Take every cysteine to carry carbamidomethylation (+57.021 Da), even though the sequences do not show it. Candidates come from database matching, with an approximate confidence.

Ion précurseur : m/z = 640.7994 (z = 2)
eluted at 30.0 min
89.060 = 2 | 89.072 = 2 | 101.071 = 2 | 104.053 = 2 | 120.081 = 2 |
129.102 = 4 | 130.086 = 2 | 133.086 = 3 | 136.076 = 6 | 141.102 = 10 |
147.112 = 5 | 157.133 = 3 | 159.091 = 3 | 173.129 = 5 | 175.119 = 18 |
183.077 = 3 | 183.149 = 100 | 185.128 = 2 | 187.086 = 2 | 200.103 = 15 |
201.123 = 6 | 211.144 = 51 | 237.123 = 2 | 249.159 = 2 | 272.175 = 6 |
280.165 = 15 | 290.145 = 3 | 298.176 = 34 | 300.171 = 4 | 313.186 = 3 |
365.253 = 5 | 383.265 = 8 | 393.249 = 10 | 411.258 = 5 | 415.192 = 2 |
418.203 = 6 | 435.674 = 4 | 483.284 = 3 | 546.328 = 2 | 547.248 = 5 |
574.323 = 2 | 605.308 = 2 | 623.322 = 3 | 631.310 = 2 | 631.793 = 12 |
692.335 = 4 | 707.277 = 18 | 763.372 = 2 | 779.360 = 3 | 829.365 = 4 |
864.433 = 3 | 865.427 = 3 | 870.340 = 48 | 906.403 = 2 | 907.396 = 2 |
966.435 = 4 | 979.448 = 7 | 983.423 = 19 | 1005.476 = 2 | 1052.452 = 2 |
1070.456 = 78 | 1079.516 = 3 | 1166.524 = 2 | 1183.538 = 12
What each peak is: 175.119 [y1]; 290.145 [y2]; 418.203 [y3]; 547.248 [y4]; 707.277 [y5]; 870.340 [y6]; 435.674 [y6^2+]; 983.423 [y7]; 1070.456 [y8]; 1183.538 [y9]; 211.144 [b2]; 298.176 [b3]; 411.258 [b4]; 574.323 [b5]; 1052.452 [y8-H2O]; 280.165 [b3-H2O]; 393.249 [b4-H2O]; 183.149 [a2]; 383.265 [a4]; 546.328 [a5]; 631.793 [precursor-H2O^2+]; 173.129 [int. LS-CO]; 201.123 [int. LS]; 101.071 [Imm-Q]; 136.076 [Imm-Y]
Candidate: PLSIYCEQDR
Match probability: 99%
Modifications: only the fixed ones
Elemental formula: C54H85N15O19S
Calculated monoisotopic mass: 1279.5867 Da
Bonds covered: 9 of 9
From protein: Tripartite motif-containing protein 72 (TRIM72, Q6ZMU5)
Neutral mass: 1279.584 Da
Cleavage: one end was not made by the enzyme

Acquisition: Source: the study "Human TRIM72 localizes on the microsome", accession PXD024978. Source organism: Homo sapiens. Experimental condition: strain: HEK293T; material: TRIM72-bound microvesicle fraction (size exclusion chromatography); genotype: overexpression of 2xStrep-tagged human TRIM72; time: 48 h after transfection; extract: streptactin affinity purification and size exclusion fraction, FASP digest. Proteins were cut into peptides with trypsin. Mass spectrometer: Q Exactive. Fragmentation method: HCD.